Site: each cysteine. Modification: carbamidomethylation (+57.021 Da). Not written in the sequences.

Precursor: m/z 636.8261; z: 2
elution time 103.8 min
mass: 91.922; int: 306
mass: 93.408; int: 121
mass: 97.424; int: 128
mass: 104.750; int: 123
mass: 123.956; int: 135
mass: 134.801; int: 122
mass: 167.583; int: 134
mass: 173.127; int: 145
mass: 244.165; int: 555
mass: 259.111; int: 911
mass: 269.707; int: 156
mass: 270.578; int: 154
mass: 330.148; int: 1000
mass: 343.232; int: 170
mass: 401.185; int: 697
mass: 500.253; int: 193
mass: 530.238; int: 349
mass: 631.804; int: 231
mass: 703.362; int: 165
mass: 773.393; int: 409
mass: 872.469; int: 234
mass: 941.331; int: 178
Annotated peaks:
y2 +PK: 244.165
y3 +V: 343.232
y7: 773.393
y8 +V: 872.469
b2 +(fo)-MV: 259.111
b3 +A: 330.148
b4 +A: 401.185
b5 +V: 500.253
Putative peptide: (fo)-MVAAVACAQVPK, probability 0.90
PTMs: formylation on the N-terminus | Calculated mass: 1271.6366 Da | Share of listed intensity explained: 63% | Source protein: Methylcrotonoyl-CoA carboxylase beta chain, mitochondrial (MCCC2, Q9HCC0) | Position in protein: 425-436 | Taxon: Homo sapiens

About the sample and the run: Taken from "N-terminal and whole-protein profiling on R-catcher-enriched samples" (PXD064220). The sample comes from Homo sapiens. Protease: trypsin. Fragmentation: HCD; instrument: Q Exactive.